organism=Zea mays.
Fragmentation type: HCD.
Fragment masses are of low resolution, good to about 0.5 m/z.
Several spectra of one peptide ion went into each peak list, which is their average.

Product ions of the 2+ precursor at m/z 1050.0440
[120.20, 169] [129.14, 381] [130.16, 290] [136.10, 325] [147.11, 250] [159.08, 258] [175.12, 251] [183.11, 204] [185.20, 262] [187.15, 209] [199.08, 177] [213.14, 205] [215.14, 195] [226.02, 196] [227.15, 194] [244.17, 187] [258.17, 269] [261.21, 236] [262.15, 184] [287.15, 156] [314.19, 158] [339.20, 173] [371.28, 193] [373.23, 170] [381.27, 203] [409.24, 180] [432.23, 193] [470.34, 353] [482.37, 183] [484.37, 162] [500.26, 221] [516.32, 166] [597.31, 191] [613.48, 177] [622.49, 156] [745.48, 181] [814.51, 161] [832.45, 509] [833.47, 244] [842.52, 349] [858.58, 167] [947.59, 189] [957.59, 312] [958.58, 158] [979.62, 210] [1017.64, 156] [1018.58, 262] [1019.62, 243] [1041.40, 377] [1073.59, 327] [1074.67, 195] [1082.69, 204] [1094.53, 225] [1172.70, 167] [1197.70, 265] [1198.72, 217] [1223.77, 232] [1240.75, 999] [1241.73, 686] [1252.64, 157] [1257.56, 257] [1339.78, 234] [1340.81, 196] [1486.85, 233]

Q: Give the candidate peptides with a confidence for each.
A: AGELELFSSADHPQFPLIK - very strong

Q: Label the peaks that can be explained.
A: 147.11 y1; 373.23 y3; 470.34 y4; 745.48 y6; 842.52 y7; 979.62 y8; 1094.53 y9; 1252.64 y11; 1339.78 y12; 1486.85 y13; 129.14 b2; 258.17 b3; 371.28 b4; 500.26 b5; 613.48 b6; 1257.56 b12; 1041.40 precursor-H2O++; 120.20 imm(F); 1340.81 y12 iso1

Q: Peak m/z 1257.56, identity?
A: The annotation at m/z 1257.56 is b12, which stands for the first 12 residues (AGELELFSSADH), charge 1+.

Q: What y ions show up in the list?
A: y1, y3, y4, y6, y7, y8, y9, y11, y12 and y13.

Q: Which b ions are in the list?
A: b2, b3, b4, b5, b6 and b12.